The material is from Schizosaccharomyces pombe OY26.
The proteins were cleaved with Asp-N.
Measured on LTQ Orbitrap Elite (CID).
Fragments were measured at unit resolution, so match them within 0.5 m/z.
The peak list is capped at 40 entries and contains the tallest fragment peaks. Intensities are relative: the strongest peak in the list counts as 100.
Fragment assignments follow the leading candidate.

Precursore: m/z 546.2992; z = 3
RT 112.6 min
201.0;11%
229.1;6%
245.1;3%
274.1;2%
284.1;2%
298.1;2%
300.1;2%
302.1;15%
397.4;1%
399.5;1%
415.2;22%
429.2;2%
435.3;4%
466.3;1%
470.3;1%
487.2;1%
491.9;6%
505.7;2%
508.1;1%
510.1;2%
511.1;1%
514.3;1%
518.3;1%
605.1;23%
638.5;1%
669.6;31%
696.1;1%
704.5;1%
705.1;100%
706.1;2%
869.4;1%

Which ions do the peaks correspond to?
{"a2": 201.0, "b2": 229.1, "b4": 429.2, "y7(2+)": 435.3, "y10(2+)": 605.1, "y11(2+)": 669.6, "y12(2+)": 705.1}

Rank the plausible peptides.
1) DLAEIILAC[Carbamidomethyl]VNHRL (99%)

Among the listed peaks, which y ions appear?
y7, y10, y11 and y12.

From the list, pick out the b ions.
b2 and b4.

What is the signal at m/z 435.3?
m/z 435.3: y7(2+), the last 7 residues (ACVNHRL), charge 2+.

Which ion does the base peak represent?
m/z 705.1 is assigned as y12(2+), that is, the last 12 residues (AEIILACVNHRL), charge 2+.